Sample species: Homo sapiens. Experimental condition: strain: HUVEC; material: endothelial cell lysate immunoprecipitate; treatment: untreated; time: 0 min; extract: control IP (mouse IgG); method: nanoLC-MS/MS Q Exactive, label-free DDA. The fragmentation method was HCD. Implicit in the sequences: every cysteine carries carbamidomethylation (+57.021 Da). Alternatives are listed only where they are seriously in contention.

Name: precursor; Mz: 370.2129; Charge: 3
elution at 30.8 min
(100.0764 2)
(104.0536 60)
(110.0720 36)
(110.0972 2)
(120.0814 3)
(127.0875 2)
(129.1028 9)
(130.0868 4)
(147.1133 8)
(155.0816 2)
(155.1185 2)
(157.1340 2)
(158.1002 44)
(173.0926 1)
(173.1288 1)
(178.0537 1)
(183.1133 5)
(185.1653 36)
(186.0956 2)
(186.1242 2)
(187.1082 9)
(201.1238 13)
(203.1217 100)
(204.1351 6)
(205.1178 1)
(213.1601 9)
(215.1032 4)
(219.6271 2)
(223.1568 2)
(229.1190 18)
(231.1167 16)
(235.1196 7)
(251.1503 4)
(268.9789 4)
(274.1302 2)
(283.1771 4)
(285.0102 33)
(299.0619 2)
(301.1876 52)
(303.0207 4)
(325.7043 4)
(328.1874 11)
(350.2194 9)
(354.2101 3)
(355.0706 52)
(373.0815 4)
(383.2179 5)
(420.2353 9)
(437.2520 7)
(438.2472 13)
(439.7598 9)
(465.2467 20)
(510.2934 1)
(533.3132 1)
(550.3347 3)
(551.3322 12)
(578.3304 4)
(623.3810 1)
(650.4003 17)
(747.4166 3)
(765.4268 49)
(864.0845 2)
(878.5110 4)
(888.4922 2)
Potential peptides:
#1 MVIDVLHPGK (99%)
Chemical formula: C50H85N13O13S; Monoisotopic mass: 1107.6111 Da; Mass error: +5.2 ppm; Explained intensity: 75%; Protein: Small ribosomal subunit protein eS24 (RPS24, P62847); Measured neutral mass: 1107.617 Da
Annotation:
(100.0764 2) = none
(104.0536 60) = imm. M
(110.0720 36) = imm. H
(110.0972 2) = none
(120.0814 3) = none
(127.0875 2) = int PG-CO
(129.1028 9) = y1-H2O
(130.0868 4) = y1-NH3
(147.1133 8) = y1
(155.0816 2) = int PG
(155.1185 2) = none
(157.1340 2) = none
(158.1002 44) = none
(173.0926 1) = none
(173.1288 1) = none
(178.0537 1) = none
(183.1133 5) = none
(185.1653 36) = int VI-CO
(186.0956 2) = none
(186.1242 2) = y2-H2O
(187.1082 9) = y2-NH3
(201.1238 13) = int ID-CO
(203.1217 100) = a2
(204.1351 6) = y2
(205.1178 1) = none
(213.1601 9) = int VI
(215.1032 4) = int DV
(219.6271 2) = y4^2
(223.1568 2) = int LH-CO
(229.1190 18) = int ID
(231.1167 16) = b2
(235.1196 7) = int HP
(251.1503 4) = int LH
(268.9789 4) = none
(274.1302 2) = none
(283.1771 4) = y3-H2O
(285.0102 33) = none
(299.0619 2) = none
(301.1876 52) = y3
(303.0207 4) = none
(325.7043 4) = y6^2
(328.1874 11) = int VID
(350.2194 9) = int VLH
(354.2101 3) = none
(355.0706 52) = none
(373.0815 4) = none
(383.2179 5) = y7^2
(420.2353 9) = y4-H2O
(437.2520 7) = none
(438.2472 13) = y4
(439.7598 9) = y8^2
(465.2467 20) = int DVLH
(510.2934 1) = none
(533.3132 1) = none
(550.3347 3) = none
(551.3322 12) = y5
(578.3304 4) = none
(623.3810 1) = none
(650.4003 17) = y6
(747.4166 3) = y7-H2O
(765.4268 49) = y7
(864.0845 2) = none
(878.5110 4) = y8
(888.4922 2) = none